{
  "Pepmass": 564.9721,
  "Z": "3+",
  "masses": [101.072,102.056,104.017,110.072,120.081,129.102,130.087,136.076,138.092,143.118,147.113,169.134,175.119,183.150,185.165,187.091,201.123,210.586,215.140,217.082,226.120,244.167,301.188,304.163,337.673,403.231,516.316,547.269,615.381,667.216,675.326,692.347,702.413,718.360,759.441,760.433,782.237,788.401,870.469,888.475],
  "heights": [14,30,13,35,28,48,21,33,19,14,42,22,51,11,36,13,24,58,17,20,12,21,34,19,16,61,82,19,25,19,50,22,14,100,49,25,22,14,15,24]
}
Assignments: 175.119 [y(1)], 304.163 [y(2)], 403.231 [y(3)], 516.316 [y(4)], 615.381 [y(5)], 702.413 [y(6)], 759.441 [y(7)], 888.475 [y(8)], 692.347 [b(7)], 870.469 [y(8)-H2O], 547.269 [b(5)-NH3], 675.326 [b(7)-NH3], 337.673 [b(7)-H2O(2+)], 788.401 [b(8)-NH3], 101.072 [a(1)], 102.056 [E immonium], 110.072 [H immonium]
Call: QIAHNAGLEGSVIVER
Probability: 99%
Elemental formula: C72H121N23O24 | Monoisotopic mass: 1691.8955 Da | Error: -0.6 ppm | Bond coverage: 9 of 15 | From protein: Chaperonin GroEL (groEL, P28598) | Position in protein: 450-465

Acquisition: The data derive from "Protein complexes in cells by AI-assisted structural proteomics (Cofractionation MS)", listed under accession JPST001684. The origin of the sample is Bacillus subtilis subsp. subtilis str. 168. The sample was digested using trypsin. Recorded on Q Exactive.